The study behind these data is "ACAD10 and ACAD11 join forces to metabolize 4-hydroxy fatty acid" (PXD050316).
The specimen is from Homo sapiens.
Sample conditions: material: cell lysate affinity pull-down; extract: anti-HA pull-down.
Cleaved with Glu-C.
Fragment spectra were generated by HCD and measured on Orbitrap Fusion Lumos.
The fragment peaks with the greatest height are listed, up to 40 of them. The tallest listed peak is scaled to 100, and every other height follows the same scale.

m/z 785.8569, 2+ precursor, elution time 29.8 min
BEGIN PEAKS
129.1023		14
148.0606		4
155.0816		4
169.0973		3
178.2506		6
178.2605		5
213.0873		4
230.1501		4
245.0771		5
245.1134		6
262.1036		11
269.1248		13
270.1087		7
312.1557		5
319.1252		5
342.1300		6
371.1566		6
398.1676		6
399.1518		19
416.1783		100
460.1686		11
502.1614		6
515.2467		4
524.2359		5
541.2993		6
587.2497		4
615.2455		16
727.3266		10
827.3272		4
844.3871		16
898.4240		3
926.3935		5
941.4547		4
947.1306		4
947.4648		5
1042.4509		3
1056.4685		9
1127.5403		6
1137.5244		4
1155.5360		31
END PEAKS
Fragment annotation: y_1 at 148.0606, PG internal at 155.0816, PD internal at 213.0873, b_2 at 230.1501, y_2-17 at 245.0771, y_2 at 262.1036, PGN internal at 269.1248, PDV internal at 312.1557, y_3 at 319.1252, PED internal at 342.1300, y_4-18 at 398.1676, y_4-17 at 399.1518, y_4 at 416.1783, PEDC[Carbamidomethyl] internal at 502.1614, y_5 at 515.2467, PEDC[Carbamidomethyl]I internal at 615.2455, y_7 at 727.3266, b_7 at 844.3871, b_9 at 1056.4685, a_10 at 1127.5403, b_10-18 at 1137.5244, b_10 at 1155.5360
Assignment: TKPEDC[Carbamidomethyl]IPDVPGNE
Confidence: 98%
Molecular formula: C65H103N17O26S; Theoretical neutral mass: 1569.6981 Da; Intensity explained: 74%; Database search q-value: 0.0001; Protein: Retinitis pigmentosa 9 protein (RP9, Q8TA86); Organism: Homo sapiens